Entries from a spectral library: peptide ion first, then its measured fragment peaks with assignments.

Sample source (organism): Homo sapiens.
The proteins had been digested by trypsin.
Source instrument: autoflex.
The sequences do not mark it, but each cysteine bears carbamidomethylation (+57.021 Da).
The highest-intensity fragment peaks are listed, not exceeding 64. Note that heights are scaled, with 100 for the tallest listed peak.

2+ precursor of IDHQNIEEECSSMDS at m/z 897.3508
332.144 22
335.190 20
352.125 21
398.162 31
421.133 30 y4-H2O
438.141 27
439.155 28 y4
446.132 24
468.253 19
488.137 24
523.201 29
527.189 22
535.297 26
559.159 24
577.194 23
588.189 25
592.785 28
597.234 20
634.776 34 b10++
635.253 41
647.744 23
666.212 21
669.273 27 b11-H2O++
669.771 35 b11-NH3++
679.277 26
681.244 20
686.199 30 y6
690.180 29
698.194 20
704.277 41
704.348 29 b6-NH3
705.802 21
706.808 21
707.798 35
708.214 23
712.789 62 b12-H2O++
714.285 33
721.367 39 b6
738.311 22
739.323 24
744.316 25
763.388 24
778.817 25 b13-NH3++
787.311 37 b13++
799.295 21
806.313 23
815.254 61 y7
835.822 23 b14-H2O++
845.841 22
846.819 25
850.409 100 b7
874.365 22
877.432 20
878.844 23
880.339 39
888.844 53 precursor-NH3++
894.398 22
899.434 23
938.394 23
944.297 39 y8
955.459 20
979.442 41 b8
1073.323 45 y9
1108.490 20 b9
Certainty: very high